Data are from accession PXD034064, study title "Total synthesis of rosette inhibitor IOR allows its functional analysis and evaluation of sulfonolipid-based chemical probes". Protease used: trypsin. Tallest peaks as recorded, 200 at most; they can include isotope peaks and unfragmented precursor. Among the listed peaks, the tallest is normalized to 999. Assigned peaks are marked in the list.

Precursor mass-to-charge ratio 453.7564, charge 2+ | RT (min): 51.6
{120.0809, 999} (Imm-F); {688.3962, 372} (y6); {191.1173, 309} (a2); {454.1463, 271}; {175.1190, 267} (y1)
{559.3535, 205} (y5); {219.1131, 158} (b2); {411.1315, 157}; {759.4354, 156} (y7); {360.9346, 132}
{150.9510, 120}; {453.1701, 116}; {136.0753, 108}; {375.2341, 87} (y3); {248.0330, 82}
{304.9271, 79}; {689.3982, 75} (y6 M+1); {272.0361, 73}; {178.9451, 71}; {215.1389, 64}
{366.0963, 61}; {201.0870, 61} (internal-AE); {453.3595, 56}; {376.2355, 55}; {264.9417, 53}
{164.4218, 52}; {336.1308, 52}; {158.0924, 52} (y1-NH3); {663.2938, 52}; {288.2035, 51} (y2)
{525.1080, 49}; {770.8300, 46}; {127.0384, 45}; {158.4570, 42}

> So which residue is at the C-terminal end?
R, that is, arginine.

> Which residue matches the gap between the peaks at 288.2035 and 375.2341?
Gap 87.0306: serine (S), residue mass 87.0320.

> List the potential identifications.
FAEALSIR [very high, 99%]

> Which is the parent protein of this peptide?
Tyrosine-protein kinase ephrin type A/B receptor-like domain-containing protein (PTSG_01976, F2TZI1, Salpingoeca rosetta), residues 4576 to 4583.

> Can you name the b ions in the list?
b2.

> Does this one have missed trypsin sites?
None.